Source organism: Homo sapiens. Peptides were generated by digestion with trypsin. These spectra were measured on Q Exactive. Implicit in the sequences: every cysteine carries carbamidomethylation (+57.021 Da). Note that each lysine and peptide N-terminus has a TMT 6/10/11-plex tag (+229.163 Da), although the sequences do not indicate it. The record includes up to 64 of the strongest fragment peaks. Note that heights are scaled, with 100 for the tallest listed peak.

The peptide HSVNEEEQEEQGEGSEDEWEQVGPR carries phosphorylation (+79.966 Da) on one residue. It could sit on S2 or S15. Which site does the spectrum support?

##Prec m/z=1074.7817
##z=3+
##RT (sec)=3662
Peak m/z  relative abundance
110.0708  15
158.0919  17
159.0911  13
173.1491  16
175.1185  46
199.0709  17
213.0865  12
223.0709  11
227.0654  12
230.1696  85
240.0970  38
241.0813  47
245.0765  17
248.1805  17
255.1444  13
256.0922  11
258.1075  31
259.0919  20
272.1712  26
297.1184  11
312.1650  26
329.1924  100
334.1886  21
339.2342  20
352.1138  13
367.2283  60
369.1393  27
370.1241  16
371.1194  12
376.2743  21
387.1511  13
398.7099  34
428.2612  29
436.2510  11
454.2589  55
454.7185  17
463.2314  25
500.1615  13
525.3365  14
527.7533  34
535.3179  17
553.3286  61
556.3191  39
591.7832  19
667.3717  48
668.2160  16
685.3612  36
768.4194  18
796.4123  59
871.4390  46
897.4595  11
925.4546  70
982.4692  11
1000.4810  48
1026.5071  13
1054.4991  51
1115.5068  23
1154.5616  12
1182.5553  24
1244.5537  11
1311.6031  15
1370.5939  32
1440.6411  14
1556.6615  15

Localized to S15: HSVNEEEQEEQGEGS(+79.97)EDEWEQVGPR. The modification must be on S15, not on S2, to fit b3 at 553.3286, b5 at 796.4123 and b6 at 925.4546.

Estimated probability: 99%
Peak assignments: 329.1924 [y3], 230.1696 [cleaved tag], 925.4546 [b6], 553.3286 [b3], 367.2283 [b1], 796.4123 [b5], 454.2589 [b2], 1054.4991 [b7], 667.3717 [b4], 1000.4810 [y8], 241.0813 [internal EE-H2O], 871.4390 [y7], 175.1185 [y1], 556.3191 [y5], 240.0970 [internal EQ-H2O], 685.3612 [y6], 398.7099 [b5²⁺], 527.7533 [b7²⁺], 1370.5939 [y12-H3PO4], 258.1075 [internal EQ], 428.2612 [y4], 369.1393 [internal EEQ-H2O], 312.1650 [y3-NH3], 272.1712 [y2], 463.2314 [b6²⁺], 1182.5553 [b8], 1115.5068 [y9], 334.1886 [b4²⁺], 339.2342 [a1], 259.0919 [internal EE], 591.7832 [b8²⁺], 768.4194 [a5], 158.0919 [y1-NH3], 454.7185 [b6-NH3²⁺], 535.3179 [b3-H2O], 245.0765 [internal ED], 1556.6615 [y14-H3PO4], 110.0708 [Imm-H], 1311.6031 [b9], 525.3365 [a3], 1440.6411 [b10], 159.0911 [Imm-W], 387.1511 [internal EEQ], 255.1444 [y2-NH3], 1026.5071 [a7], 1154.5616 [a8], 227.0654 [internal ED-H2O], 1244.5537 [y10], 436.2510 [b2-H2O], 982.4692 [y8-H2O], 897.4595 [a6]